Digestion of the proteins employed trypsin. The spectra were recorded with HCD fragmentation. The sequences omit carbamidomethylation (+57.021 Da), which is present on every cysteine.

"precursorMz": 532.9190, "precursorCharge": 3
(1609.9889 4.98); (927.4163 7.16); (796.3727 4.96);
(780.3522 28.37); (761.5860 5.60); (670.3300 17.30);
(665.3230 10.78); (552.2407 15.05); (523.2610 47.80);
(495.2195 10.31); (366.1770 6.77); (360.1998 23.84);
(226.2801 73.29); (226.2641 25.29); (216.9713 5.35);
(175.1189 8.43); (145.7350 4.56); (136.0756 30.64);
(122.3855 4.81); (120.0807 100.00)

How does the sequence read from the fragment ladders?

A precursor at m/z 532.9190 with charge 3+ means a neutral mass of 1595.735 Da.

y series, C-terminal residue first, counted from water plus a proton (19.018):
y1 175.1189: +156.1011 = R
y3 360.1998: +185.0809 = perhaps A + N, or G + Q (order unknown)
y4 523.2610: +163.0612 = Y
y5 670.3300: +147.0690 = F
From the last y ion to the whole peptide (MH+): 926.41 = a gap that this step does not resolve

In the b series, reading runs from the N-terminus and begins at a proton (1.007):
b(n) 366.1770: +365.1697 = a gap that this step does not resolve
b(n) 495.2195: +129.0425 = E
b(n) 552.2407: +57.0212 = G
b(n) 665.3230: +113.0823 = L/I
b(n) 780.3522: +115.0292 = D
b(n) 927.4163: +147.0641 = F

Result: [365.1697]EGLDFFY[185.0809]R, incomplete where a mass is shown. L stands for leucine or isoleucine, which have the same mass.

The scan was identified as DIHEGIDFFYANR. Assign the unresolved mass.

The gap of 365.1697 is DIH, calculated 365.170.
The gap of 185.0809 is AN, calculated 185.080.
The whole peptide comes to 1595.737 Da, against 1595.735 measured.

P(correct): 99%
What each peak is:
ion	m/z
immonium F	120.0807
immonium Y	136.0756
y1	175.1189
y3	360.1998
b3	366.1770
b4	495.2195
y4	523.2610
b5	552.2407
b6	665.3230
y5	670.3300
b7	780.3522
b8	927.4163